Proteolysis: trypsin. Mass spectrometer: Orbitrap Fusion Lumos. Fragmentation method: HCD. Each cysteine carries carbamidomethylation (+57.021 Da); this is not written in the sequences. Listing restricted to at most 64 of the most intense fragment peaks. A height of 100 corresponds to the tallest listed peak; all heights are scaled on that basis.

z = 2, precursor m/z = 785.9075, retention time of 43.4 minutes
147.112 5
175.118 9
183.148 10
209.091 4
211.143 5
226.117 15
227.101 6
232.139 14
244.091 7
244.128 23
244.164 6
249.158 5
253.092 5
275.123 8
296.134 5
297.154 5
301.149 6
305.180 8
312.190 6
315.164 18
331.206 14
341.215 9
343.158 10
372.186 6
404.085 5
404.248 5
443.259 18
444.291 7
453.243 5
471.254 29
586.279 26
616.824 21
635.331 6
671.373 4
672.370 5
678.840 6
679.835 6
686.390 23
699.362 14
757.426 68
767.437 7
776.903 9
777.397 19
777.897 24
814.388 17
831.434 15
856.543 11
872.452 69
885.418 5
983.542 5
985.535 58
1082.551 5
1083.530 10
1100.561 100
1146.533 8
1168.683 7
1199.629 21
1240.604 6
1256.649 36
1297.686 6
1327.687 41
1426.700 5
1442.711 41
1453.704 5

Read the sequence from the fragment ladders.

The precursor ion at m/z 785.9075 carries charge 2+, so its neutral mass is 1569.800 Da.

Reading from the C-terminal end, the y series starts at water plus a proton (19.018):
y1 175.118: +156.100 = R
y2 232.139: +57.021 = G
y3 331.206: +99.067 = V
y4 444.291: +113.085 = L/I
y ion 686.390: +242.099 = possibly N + Q
y ion 757.426: +71.036 = A
y ion 872.452: +115.026 = D
y ion 985.535: +113.083 = L/I
y ion 1100.561: +115.026 = D
y ion 1199.629: +99.068 = V
y ion 1256.649: +57.020 = G
y ion 1327.687: +71.038 = A
y ion 1442.711: +115.024 = D
Remainder from the last y ion to MH+: 128.10 = K

We read the b series from the N-terminus, starting from a proton (1.007):
b2 244.128: +243.121 = possibly D + K, or G + W, or R + S
b3 315.164: +71.036 = A
b4 372.186: +57.022 = G
b5 471.254: +99.068 = V
b6 586.279: +115.025 = D
b7 699.362: +113.083 = L/I
b8 814.388: +115.026 = D
b9 885.418: +71.030 = A
b ion 1240.604: +355.186 = a gap (residues unknown)
The whole peptide (MH+ - H2O) lies 312.19 above the last b ion, matching possibly R + R

Result: KDAGVDLDA<gap 242.099>LVGR, incomplete where a mass is shown. L stands for leucine or isoleucine, which have the same mass.

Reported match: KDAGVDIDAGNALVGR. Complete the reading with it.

242.099 = GNA (calculated 242.102)
Calculated mass 1569.811 Da; observed 1569.800 Da.

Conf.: 0.99
Assigned peaks:
175.118	y(1)
226.117	b(2)-18
227.101	b(2)-17
232.139	y(2)
244.091	int(DAG)
244.128	b(2)
297.154	b(3)-18
315.164	b(3)
331.206	y(3)
341.215	int(ALVG)
343.158	int(DAGV)
372.186	b(4)
443.259	a(5)
444.291	y(4)
453.243	b(5)-18
471.254	b(5)
586.279	b(6)
686.390	y(7)
699.362	b(7)
757.426	y(8)
776.903	precursor-18^2
777.397	precursor-17^2
777.897	precursor-17^2 isotope
814.388	b(8)
872.452	y(9)
885.418	b(9)
985.535	y(10)
1082.551	y(11)-18
1083.530	y(11)-17
1100.561	y(11)
1199.629	y(12)
1240.604	b(13)
1256.649	y(13)
1327.687	y(14)
1442.711	y(15)